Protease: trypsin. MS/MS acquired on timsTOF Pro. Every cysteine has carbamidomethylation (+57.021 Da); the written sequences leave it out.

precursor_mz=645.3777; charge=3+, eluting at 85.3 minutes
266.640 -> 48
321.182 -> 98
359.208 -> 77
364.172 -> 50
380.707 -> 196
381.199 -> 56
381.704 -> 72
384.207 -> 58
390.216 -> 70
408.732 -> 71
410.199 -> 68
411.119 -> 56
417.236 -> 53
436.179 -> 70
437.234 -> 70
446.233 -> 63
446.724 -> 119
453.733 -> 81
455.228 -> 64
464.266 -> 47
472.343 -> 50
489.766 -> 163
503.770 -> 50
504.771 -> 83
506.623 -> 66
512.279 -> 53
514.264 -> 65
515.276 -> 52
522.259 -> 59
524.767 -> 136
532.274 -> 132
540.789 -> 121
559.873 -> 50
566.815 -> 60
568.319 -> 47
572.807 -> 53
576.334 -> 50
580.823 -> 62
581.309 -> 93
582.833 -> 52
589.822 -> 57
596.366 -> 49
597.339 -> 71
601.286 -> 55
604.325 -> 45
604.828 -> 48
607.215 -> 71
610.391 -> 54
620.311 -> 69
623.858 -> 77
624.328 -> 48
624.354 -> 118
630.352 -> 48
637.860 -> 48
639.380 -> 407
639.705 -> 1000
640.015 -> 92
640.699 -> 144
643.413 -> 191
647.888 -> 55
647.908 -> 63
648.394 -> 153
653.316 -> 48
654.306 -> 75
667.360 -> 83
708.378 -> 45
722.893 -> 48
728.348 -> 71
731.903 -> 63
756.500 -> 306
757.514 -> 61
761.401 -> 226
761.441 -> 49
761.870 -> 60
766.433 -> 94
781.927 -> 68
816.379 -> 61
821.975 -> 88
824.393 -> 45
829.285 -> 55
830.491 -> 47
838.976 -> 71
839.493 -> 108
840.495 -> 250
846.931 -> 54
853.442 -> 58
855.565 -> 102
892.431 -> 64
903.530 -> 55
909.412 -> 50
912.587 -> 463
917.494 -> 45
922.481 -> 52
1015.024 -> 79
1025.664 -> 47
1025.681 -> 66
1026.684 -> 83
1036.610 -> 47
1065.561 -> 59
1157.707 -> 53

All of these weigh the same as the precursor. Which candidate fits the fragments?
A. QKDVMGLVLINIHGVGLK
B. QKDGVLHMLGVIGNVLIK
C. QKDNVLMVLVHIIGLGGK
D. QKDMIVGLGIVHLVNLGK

B, that is, QKDGVLHMLGVIGNVLIK. The counts of b and y ions that match are 2 for A, 12 for B, 2 for C and 4 for D.

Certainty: almost certain
Interpreted peaks:
y4	472.34
y6 +GN	643.41
y7 +I	756.50
y8 +V	855.57
y9 +G	912.59
y10 +L	1025.66
y16++	839.49
y17++ +K	903.53
b6++	321.18
b8++ +HM	455.23
b11++ +LGV	589.82
b14++ +IGN	731.90
y16-H2O++	830.49
b6-NH3	624.33
b7-NH3	761.40
b7-H2O++	380.71
b7-NH3++	381.20
b8-NH3	892.43
b8-H2O++	446.23
b8-NH3++	446.72
b11-H2O++	580.82
b11-NH3++	581.31
b12-NH3++	637.86
b14-H2O++	722.89
p-H2O+++	639.38
p-NH3+++	639.71